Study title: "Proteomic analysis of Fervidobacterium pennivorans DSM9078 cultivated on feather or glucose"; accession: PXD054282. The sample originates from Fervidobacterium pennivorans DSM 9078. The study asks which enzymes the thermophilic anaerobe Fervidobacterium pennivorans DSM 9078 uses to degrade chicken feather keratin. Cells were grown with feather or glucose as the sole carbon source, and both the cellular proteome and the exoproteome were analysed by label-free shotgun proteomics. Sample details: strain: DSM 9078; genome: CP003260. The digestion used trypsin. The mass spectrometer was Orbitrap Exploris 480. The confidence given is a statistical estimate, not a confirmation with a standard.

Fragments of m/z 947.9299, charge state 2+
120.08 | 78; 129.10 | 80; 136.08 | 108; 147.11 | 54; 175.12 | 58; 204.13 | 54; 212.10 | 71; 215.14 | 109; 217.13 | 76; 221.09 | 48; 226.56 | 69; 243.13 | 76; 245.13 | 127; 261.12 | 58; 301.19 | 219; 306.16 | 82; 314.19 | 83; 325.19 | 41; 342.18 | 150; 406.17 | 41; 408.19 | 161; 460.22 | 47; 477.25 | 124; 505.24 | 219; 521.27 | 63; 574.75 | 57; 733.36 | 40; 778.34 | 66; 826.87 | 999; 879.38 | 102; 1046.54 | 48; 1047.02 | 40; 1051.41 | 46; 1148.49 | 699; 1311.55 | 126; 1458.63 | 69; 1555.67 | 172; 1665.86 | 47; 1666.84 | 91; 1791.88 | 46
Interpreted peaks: 175.12 y1 | 306.16 y2 | 879.38 y7 | 1148.49 y10 | 574.75 y10++ | 1311.55 y11 | 1458.63 y12 | 1555.67 y13 | 778.34 y13++ | 826.87 y14++ | 243.13 b2 | 215.14 a2 | 217.13 int. PF-CO | 245.13 int. PF | 261.12 int. YP | 342.18 int. PPF | 408.19 int. PFY | 505.24 int. PPFY | 120.08 Imm-F | 136.08 Imm-Y
Assignment: ELPPFYPGDEVSEEMR
Confidence: high, 99%
Modifications: none
Mass error: -0.1 ppm
Share of listed intensity explained: 73%
Cleavages seen: 8 of 15
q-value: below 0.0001
Source protein: Aspartate--tRNA ligase (aspS, H9UEJ4)
Observed mass: 1893.845 Da
Cleavage: one end was not made by the enzyme
Stretches of unproven order: E1-L2, P7-D9, E10-E14